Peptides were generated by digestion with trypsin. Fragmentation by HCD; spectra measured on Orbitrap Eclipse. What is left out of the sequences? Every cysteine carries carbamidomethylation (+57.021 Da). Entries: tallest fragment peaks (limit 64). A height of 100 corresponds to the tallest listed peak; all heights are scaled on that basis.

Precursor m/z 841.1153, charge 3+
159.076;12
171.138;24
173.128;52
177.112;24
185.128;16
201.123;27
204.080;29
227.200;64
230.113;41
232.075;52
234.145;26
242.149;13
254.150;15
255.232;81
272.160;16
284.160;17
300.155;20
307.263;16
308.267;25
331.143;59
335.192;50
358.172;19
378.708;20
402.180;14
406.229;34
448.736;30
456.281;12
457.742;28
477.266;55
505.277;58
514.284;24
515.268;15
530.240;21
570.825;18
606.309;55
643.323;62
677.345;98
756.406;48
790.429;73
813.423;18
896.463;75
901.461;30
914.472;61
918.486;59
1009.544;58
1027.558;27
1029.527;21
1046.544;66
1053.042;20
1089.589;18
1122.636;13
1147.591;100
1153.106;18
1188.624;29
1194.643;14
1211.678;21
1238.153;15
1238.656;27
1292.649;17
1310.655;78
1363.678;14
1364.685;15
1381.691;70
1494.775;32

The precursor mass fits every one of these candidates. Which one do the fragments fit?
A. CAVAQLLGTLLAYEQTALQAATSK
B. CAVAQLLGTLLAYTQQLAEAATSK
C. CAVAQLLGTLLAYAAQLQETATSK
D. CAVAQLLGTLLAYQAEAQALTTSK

(B)

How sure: 0.99
Fragment annotation: internal GT at 159.076, internal LA at 185.128, a(2) at 204.080, internal TQ at 230.113, b(2) at 232.075, y(2) at 234.145, internal QL at 242.149, internal LGT-H2O at 254.150, internal LGT at 272.160, b(3) at 331.143, y(3) at 335.192, internal TQQ at 358.172, b(4) at 402.180, y(4) at 406.229, y(5) at 477.266, y(10)-NH3++ at 515.268, b(5) at 530.240, y(6) at 606.309, b(6) at 643.323, y(7) at 677.345, b(7) at 756.406, y(8) at 790.429, b(8) at 813.423, b(9)-H2O at 896.463, y(9)-NH3 at 901.461, b(9) at 914.472, y(9) at 918.486, b(10)-H2O at 1009.544, b(10) at 1027.558, y(10)-NH3 at 1029.527, y(10) at 1046.544, b(11)-H2O at 1122.636, y(11) at 1147.591, b(12)-NH3 at 1194.643, b(12) at 1211.678, y(12)-H2O at 1292.649, y(12) at 1310.655, y(13)-H2O at 1363.678, y(13)-H2O 13C at 1364.685, y(13) at 1381.691, y(14) at 1494.775